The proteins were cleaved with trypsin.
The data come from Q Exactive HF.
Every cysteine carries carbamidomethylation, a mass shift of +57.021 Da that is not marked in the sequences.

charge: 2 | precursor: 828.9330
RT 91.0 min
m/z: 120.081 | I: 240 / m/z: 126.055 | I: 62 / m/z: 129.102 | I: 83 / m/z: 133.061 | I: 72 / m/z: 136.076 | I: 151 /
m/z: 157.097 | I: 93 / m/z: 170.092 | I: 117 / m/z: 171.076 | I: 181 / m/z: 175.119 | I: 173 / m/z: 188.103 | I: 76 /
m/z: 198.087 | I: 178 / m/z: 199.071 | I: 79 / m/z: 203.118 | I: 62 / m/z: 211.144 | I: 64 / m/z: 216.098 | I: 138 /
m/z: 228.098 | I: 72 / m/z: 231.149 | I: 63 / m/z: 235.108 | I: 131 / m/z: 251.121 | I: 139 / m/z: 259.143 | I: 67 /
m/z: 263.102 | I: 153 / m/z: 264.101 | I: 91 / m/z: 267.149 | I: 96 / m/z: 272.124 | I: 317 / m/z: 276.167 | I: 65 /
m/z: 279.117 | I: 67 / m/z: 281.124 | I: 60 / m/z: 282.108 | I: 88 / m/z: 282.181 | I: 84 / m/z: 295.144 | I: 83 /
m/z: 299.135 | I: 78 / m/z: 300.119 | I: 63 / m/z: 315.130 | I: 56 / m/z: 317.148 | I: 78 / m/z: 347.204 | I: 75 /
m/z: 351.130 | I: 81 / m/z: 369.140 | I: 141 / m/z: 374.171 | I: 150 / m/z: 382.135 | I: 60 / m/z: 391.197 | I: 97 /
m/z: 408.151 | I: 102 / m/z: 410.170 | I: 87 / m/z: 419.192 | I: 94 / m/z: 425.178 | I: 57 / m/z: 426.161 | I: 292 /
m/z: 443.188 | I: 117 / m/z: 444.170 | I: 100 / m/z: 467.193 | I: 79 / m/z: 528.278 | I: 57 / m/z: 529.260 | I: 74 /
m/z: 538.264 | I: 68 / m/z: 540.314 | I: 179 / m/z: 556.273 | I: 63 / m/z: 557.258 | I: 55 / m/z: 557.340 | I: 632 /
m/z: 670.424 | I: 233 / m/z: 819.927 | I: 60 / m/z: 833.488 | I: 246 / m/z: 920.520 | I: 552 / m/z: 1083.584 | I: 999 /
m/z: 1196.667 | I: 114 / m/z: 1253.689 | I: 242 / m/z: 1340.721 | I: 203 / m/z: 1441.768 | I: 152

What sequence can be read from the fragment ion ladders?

The precursor m/z of 828.9330 at charge 2+ translates to a neutral mass of 1655.851 Da.

y series (read from the C-terminus; start 19.018, water plus a proton):
y1 175.119: +156.101 = R
y2 276.167: +101.048 = T
y3 347.204: +71.037 = A
y5 557.340: +210.136 = tentatively L/I + P, order unknown
y6 670.424: +113.084 = L/I
y7 833.488: +163.064 = Y
y8 920.520: +87.032 = S
y9 1083.584: +163.064 = Y
y10 1196.667: +113.083 = L/I
y11 1253.689: +57.022 = G
y12 1340.721: +87.032 = S
y13 1441.768: +101.047 = T
The last y ion falls 215.09 short of MH+, which corresponds to tentatively N + T, or Q + S, order unknown

b ladder (N-terminus first), start = proton (1.007):
b2 216.098: +215.091 = tentatively N + T, or Q + S, order unknown
b3 317.148: +101.050 = T

Putting the steps together: [gap 215.091]TSGLYSYL[gap 210.136]ATR. This is not a full sequence. Leu and Ile weigh the same, so both are written L.

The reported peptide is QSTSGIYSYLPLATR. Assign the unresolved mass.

215.091 Da is QS, whose residues add up to 215.091.
210.136 Da is PL, whose residues add up to 210.137.
Total: 1655.852 Da calculated, 1655.851 Da from the precursor.

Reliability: very high
Peak assignments:
175.119 y1
276.167 y2
347.204 y3
557.340 y5
670.424 y6
833.488 y7
920.520 y8
1083.584 y9
1196.667 y10
1253.689 y11
1340.721 y12
1441.768 y13
216.098 b2
317.148 b3
259.143 y2-NH3
540.314 y5-NH3
198.087 b2-H2O
199.071 b2-NH3
299.135 b3-H2O
300.119 b3-NH3
443.188 b5-H2O
444.170 b5-NH3
556.273 b6-H2O
557.258 b6-NH3
188.103 a2
819.927 p-H2O^2+
211.144 int. LP
282.181 int. PLA
136.076 immonium Y